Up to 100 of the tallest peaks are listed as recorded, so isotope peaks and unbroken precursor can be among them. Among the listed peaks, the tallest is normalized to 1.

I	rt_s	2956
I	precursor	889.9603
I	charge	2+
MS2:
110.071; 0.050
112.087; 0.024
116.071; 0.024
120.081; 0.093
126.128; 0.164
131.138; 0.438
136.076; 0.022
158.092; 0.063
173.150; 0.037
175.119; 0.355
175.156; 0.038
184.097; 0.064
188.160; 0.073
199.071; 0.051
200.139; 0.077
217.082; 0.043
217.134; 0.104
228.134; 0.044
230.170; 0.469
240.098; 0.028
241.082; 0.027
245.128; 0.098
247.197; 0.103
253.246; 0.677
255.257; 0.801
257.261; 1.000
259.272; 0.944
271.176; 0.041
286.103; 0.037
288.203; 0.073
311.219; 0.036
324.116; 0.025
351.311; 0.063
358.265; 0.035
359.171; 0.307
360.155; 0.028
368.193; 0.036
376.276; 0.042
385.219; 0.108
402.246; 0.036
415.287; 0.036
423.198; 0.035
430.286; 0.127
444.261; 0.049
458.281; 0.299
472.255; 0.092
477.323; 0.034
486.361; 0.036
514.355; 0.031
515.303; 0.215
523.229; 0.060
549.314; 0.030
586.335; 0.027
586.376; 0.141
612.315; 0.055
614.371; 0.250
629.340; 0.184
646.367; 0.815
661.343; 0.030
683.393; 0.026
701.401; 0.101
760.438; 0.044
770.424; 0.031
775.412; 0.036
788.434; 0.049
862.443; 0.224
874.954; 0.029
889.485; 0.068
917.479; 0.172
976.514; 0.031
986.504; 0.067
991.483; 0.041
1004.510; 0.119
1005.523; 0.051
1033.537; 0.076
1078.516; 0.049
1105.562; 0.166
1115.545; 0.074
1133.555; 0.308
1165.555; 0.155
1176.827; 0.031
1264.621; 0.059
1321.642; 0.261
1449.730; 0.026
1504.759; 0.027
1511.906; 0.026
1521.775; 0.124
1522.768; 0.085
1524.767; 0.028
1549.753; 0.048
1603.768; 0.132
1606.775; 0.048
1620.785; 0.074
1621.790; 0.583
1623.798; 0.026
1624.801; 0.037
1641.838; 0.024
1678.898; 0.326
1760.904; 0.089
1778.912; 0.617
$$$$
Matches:
  (tmt)-K(succ)GVSSESEPFNLR, probability 90%
PTMs: a TMT 6/10/11-plex tag on the N-terminus and succinylation on K1
Chemical formula: C74[13C]4H124N19[15N]O27
Calculated mass: 1777.9049 Da
Mass error: +0.6 ppm
Explained intensity: 50%
Observed mass: 1777.906 Da
Stretches of unproven order: none
Marked peaks:
* 175.12 = y(1)
* 288.20 = y(2)
* 402.25 = y(3)
* 549.31 = y(4)
* 646.37 = y(5)
* 775.41 = y(6)
* 862.44 = y(7)
* 991.48 = y(8)
* 1078.52 = y(9)
* 1165.56 = y(10)
* 1264.62 = y(11)
* 1321.64 = y(12)
* 458.28 = b(1)
* 515.30 = b(2)
* 614.37 = b(3)
* 701.40 = b(4)
* 788.43 = b(5)
* 917.48 = b(6)
* 1004.51 = b(7)
* 1133.56 = b(8)
* 158.09 = y(1)-NH3
* 271.18 = y(2)-NH3
* 385.22 = y(3)-NH3
* 629.34 = y(5)-NH3
* 683.39 = b(4)-H2O
* 770.42 = b(5)-H2O
* 986.50 = b(7)-H2O
* 1115.55 = b(8)-H2O
* 430.29 = a(1)
* 586.38 = a(3)
* 760.44 = a(5)
* 889.49 = a(6)
* 976.51 = a(7)
* 1105.56 = a(8)
* 1778.91 = prec
* 359.17 = int(PFN)
* 472.26 = int(PFNL)
* 112.09 = R-NH3 immonium
* 120.08 = F immonium
* 230.17 = intact tag
* 126.13 = reporter ion
* 131.14 = reporter ion

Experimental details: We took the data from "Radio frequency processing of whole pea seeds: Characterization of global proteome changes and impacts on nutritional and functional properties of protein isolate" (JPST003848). Sample organism: Lathyrus oleraceus subsp. oleraceus. Sample details: material: seed protein isolate. Proteins were digested with trypsin. Recorded on Q Exactive.